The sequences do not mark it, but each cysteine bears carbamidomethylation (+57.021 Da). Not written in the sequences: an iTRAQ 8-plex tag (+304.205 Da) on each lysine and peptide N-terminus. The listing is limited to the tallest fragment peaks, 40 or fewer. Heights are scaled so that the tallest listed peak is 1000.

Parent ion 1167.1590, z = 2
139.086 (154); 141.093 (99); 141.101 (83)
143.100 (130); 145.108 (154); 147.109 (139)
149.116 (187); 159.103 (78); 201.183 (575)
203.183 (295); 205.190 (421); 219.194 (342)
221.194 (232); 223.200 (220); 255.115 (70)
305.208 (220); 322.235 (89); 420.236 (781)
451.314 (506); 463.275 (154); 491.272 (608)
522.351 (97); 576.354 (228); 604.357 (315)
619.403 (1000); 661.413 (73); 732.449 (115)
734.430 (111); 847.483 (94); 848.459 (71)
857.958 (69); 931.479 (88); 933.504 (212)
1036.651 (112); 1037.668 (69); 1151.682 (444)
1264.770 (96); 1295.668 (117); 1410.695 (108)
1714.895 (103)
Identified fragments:
451.314 → y1
522.351 → y2
619.403 → y3
734.430 → y4
420.236 → b1
491.272 → b2
604.357 → b3
1036.651 → b4
1151.682 → b5
1264.770 → b6
1714.895 → b10
857.958 → b10++
463.275 → a2
661.413 → IKD internal
732.449 → AIKD internal
305.208 → intact tag
ID: DAIKDIGYDDPAK (secure)
Modified residues: only the fixed ones
Mass error: -0.3 ppm
Explained intensity: 53%
Bonds covered: 10 of 12
Protein: S-adenosylmethionine synthase (PHATRDRAFT_bd913, B7S466)
Position in protein: 73-85
Taxon: Phaeodactylum tricornutum
Residues whose order the peaks leave open: G7-D9

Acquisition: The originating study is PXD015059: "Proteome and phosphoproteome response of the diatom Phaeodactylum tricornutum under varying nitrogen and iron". Organism: Phaeodactylum tricornutum. Sample details: material: cells. Cleavage enzyme: trypsin. Measurements were performed with LTQ Orbitrap Velos as the instrument.